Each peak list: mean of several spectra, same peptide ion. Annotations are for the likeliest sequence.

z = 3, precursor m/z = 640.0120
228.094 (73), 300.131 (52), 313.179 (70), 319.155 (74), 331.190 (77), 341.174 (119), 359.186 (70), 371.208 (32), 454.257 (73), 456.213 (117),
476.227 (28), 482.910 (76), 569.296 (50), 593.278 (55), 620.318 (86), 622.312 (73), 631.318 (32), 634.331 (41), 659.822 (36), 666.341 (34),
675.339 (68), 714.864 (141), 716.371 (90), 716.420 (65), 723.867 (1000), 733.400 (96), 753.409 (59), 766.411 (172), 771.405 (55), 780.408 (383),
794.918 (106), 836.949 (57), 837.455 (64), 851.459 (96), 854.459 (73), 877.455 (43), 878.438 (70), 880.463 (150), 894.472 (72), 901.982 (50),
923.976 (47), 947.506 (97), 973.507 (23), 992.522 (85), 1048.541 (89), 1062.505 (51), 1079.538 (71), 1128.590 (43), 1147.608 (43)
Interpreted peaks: 723.867 y14++ | 780.408 y15++ | 880.463 y17++ | 714.864 y14-H2O++ | 341.174 b4-H2O | 456.213 y4 | 1048.541 y10 | 331.190 a4 | 319.155 y3 | 854.459 y8 | 228.094 b3-H2O | 454.257 b5-H2O | 359.186 b4 | 837.455 y16++ M+1 | 753.409 y7 | 836.949 y16++ | 593.278 int. PAMVGH | 300.131 int. PAM | 569.296 y5 | 923.976 y18++ | 1147.608 y11 | 634.331 precursor-NH3+++ | 666.341 b14-H2O++ | 631.318 y12-NH3++ | 973.507 y9-H2O
Call: ASSILPAMVGHTIAIHN[+0.9840]GK
ID confidence: 0.99
PTMs: deamidation on N17; Theoretical neutral mass: 1917.0142 Da; Cleavages seen: 12 of 18; Taxon: Zea mays; Residues the ladder does not order: P6-M8, G10-H11, I13-A14, N17-K19

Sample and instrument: The specimen is from Zea mays. Precursors were fragmented using CID.